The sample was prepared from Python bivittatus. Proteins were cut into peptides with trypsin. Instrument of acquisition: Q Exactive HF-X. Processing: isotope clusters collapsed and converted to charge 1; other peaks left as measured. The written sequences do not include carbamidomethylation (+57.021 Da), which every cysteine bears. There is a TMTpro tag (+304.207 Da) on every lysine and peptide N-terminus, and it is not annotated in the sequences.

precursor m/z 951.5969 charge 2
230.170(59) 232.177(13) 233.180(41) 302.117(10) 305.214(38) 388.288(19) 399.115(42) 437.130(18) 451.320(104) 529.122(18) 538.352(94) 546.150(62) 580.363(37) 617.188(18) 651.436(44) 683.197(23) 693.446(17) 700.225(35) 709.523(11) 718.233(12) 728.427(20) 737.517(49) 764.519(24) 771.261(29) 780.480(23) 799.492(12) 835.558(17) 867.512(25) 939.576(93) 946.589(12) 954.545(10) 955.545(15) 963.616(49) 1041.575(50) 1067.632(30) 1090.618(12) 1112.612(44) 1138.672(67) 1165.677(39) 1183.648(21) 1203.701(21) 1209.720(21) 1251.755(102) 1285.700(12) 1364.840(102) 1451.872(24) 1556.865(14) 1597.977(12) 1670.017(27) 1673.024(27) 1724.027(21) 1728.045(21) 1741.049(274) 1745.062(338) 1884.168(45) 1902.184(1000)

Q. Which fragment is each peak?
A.
- tag ion, 305.214
- y1, 451.320
- y2, 538.352
- y3, 651.436
- a1, 709.523
- b1, 737.517
- y4, 764.519
- y5, 835.558
- b3, 939.576
- y6-NH3, 946.589
- y6, 963.616
- b4, 1067.632
- b5, 1138.672
- y8, 1165.677
- b6, 1251.755
- b7, 1364.840
- b8, 1451.872
- precursor, 1902.184

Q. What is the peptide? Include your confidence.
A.
- KSDQALISK (0.99)

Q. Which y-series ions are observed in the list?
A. y1, y2, y3, y4, y5, y6 and y8.

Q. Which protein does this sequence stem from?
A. Protein ADP-ribosylarginine hydrolase-like protein 1 isoform X1 (ADPRHL1, A0A9F5MPV3), residues 945 to 953.